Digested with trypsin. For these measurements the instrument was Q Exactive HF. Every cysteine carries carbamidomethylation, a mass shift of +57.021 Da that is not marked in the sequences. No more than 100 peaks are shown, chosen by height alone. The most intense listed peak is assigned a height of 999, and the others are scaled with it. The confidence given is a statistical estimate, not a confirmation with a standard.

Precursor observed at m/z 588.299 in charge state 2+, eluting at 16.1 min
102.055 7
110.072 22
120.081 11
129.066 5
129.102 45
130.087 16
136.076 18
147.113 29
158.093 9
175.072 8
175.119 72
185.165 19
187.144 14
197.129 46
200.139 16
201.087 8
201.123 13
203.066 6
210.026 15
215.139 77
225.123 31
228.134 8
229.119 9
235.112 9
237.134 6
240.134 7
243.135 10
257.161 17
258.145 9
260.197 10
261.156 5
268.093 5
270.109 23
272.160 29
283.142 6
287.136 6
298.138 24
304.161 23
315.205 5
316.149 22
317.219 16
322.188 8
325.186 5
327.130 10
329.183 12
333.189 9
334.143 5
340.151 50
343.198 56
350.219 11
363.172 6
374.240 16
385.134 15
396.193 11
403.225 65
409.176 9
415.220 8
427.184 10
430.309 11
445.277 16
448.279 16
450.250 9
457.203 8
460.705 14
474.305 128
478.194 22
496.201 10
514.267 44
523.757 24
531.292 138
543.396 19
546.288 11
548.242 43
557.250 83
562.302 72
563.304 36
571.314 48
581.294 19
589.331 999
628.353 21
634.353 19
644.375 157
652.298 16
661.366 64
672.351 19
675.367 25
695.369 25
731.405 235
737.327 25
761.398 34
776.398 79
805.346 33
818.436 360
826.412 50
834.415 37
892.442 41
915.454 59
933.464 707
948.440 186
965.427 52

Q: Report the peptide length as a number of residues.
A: It has 10 residues.

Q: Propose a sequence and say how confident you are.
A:
1. ELDSSLQVER [confident, 99%]

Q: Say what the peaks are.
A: y8 (933.464); y7 (818.436); y6 (731.405); y5 (644.375); y4 (531.292); a2 (215.139); y1 (175.119); y8-H2O (915.454); b3-H2O (340.151); y4-NH3 (514.267); b2-H2O (225.123); int(LDS-H2O) (298.138); y2 (304.161); int(LDS) (316.149); int(QV-CO) (200.139); int(SL) (201.123); int(SLQ) (329.183); b4-H2O (427.184); b2 (243.135); y1-NH3 (158.093); int(LD) (229.119); int(QV) (228.134); int(SS) (175.072); a1 (102.055); int(DS) (203.066); y2-NH3 (287.136)